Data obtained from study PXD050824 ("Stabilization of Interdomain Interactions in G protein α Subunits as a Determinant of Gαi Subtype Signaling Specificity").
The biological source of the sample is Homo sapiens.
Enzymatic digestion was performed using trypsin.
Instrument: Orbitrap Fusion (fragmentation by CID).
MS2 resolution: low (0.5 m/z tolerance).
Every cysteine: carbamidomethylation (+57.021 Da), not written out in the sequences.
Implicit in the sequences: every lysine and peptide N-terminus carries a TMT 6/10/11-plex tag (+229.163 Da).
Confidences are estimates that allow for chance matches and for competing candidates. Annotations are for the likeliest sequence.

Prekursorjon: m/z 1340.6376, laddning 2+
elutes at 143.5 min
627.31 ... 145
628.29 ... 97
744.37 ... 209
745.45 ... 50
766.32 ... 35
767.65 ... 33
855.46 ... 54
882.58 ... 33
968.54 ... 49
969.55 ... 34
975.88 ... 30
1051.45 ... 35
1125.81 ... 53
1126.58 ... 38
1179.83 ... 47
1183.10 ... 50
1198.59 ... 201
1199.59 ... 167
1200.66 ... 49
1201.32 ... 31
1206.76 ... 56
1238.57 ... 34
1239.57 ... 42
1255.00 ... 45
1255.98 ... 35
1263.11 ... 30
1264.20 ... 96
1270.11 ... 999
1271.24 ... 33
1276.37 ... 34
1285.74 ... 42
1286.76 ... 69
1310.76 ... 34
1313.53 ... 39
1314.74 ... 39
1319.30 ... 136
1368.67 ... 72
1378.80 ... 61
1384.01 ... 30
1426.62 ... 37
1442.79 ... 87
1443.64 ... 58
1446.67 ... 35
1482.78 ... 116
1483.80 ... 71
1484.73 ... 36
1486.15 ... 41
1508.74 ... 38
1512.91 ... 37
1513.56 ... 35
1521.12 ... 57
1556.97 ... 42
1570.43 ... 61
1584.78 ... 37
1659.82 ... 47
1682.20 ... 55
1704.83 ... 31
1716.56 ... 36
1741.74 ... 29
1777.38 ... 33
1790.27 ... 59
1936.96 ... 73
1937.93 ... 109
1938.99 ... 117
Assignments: 627.31 [y_5+], 855.46 [y_7+ +LD], 968.54 [y_8+ +I], 1198.59 [y_10+ +TE], 1442.79 [y_12+ +ED], 1936.96 [y_16+], 744.37 [b_5+], 1238.57 [b_9+], 1482.78 [b_11+ +ED], 745.45 [b_5+ isotope], 969.55 [y_8+ isotope], 1199.59 [y_10+ isotope], 1443.64 [y_12+ isotope], 1483.80 [b_11+ isotope]
Sequence: SPSQDFSFIEDTEILDSAMYR, probability 99%
Modified residues: only the fixed ones
Monoisotopic mass: 2679.2577 Da
Precursor mass error: +1.1 ppm
Intensity explained: 28%
Cleavages seen: 6 of 20
Observed mass: 2679.261 Da